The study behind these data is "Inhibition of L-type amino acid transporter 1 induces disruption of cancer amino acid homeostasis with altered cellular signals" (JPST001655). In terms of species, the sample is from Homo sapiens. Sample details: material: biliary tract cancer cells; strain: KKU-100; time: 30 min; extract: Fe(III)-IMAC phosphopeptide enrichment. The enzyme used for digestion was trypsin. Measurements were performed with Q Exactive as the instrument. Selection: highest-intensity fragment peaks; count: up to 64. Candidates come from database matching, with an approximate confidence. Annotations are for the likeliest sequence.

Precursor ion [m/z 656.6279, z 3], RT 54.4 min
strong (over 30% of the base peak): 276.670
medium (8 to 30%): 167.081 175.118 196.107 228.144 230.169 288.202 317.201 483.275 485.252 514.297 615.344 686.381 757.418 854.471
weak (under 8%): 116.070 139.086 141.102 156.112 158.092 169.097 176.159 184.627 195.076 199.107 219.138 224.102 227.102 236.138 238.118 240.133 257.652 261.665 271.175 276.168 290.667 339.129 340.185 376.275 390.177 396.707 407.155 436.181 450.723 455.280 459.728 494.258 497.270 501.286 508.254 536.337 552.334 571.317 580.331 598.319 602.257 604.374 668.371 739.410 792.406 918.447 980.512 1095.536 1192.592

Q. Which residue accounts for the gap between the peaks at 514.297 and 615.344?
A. The spacing of 101.047 matches threonine (T), whose residue mass is 101.048.

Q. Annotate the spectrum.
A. internal PA-CO 141.102, y1-NH3 158.092, internal PA 169.097, y1 175.118, internal TP 199.107, internal PE 227.102, tag ion 230.169, internal PAA 240.133, y4++ 257.652, y2-NH3 271.175, y2 288.202, b1 317.201, internal PEI 340.185, b3-H3PO4 483.275, y4-NH3 497.270, y4 514.297, b4-H3PO4 580.331, y5-NH3 598.319, y5 615.344, y6-H2O 668.371, y6 686.381, y7-H2O 739.410, y7 757.418, b6-H3PO4 792.406, y8 854.471, y10-H3PO4 980.512, y11-H3PO4 1095.536, y12-H3PO4 1192.592

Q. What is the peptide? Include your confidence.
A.
1. (tmt)-SPS(ph)PPDGS(ph)PAATPEIR: 0.98

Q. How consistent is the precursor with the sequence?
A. The expected m/z is 656.6287, making the error -1.2 ppm.

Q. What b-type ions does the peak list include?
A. b1.

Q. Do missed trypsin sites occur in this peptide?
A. No missed cleavages.